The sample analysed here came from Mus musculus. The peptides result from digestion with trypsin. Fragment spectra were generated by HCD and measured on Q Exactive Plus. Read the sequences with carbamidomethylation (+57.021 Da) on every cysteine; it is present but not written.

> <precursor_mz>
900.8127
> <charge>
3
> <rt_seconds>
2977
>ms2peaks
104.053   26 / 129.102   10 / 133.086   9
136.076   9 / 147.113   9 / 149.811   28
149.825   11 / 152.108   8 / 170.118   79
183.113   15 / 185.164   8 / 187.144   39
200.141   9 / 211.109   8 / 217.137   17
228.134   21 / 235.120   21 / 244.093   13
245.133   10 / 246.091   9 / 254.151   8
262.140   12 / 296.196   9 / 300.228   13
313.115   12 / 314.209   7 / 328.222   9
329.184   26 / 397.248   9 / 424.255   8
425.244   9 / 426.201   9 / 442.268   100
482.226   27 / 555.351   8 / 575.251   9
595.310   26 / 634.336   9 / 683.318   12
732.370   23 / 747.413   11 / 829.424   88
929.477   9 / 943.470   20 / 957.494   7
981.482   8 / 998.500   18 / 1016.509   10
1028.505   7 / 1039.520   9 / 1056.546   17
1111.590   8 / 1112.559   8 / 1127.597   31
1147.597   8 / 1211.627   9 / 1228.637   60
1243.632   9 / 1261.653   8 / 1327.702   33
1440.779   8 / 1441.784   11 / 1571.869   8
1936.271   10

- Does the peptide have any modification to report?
  Yes, specifically hydroxyisobutyrylation on K3.

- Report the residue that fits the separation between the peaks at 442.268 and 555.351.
  The distance between the peaks is 113.083, which fits the residue mass of leucine or isoleucine (L/I), 113.084.

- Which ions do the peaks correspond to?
  * 147.113 = y1+ +K
* 262.140 = y2+ +D
* 482.226 = y4+ +GY
* 595.310 = y5+ +I
* 732.370 = y6+ +H
* 829.424 = y7+ +P
* 943.470 = y8+ +N
* 1056.546 = y9+ +L
* 1127.597 = y10+ +A
* 1228.637 = y11+ +T
* 1327.702 = y12+ +V
* 1440.779 = y13+ +L
* 228.134 = b2+ +IN
* 442.268 = b3+ +K[+86.0368]
* 555.351 = b4+ +L
* 929.477 = b7+ +MNE
* 1016.509 = b8+ +S
* 129.102 = y1-H2O+
* 1039.520 = y9-NH3+
* 211.109 = b2-NH3+
* 424.255 = b3-H2O+
* 425.244 = b3-NH3+
* 998.500 = b8-H2O+
* 1111.590 = b9-H2O+
* 1112.559 = b9-NH3+
* 200.141 = a2+
* 217.137 = LM-CO internal
* 235.120 = PH internal
* 244.093 = NE internal
* 245.133 = LM internal
* 246.091 = MN internal
* 296.196 = LVT-H2O internal
* 300.228 = K[+86.0368]L-CO internal
* 314.209 = LVT internal
* 328.222 = K[+86.0368]L internal
* 329.184 = NK[+86.0368] internal
* 683.318 = PHIGYD internal
* 104.053 = imm M
* 136.076 = imm Y
* 1441.784 = y13+ M+1

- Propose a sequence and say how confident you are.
  #1 INK[+86.0368]LMNESLMLVTALNPHIGYDK, 90%

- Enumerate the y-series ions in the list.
  y1, y2, y4, y5, y6, y7, y8, y9, y10, y11, y12 and y13.

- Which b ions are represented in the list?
  b2, b3, b4, b7 and b8.

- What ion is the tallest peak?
  m/z 442.268 is due to b3+, that is, the first 3 residues (INK), charge 1+.

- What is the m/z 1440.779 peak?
  The annotation at m/z 1440.779 is y13+, which stands for the last 13 residues (LVTALNPHIGYDK), charge 1+.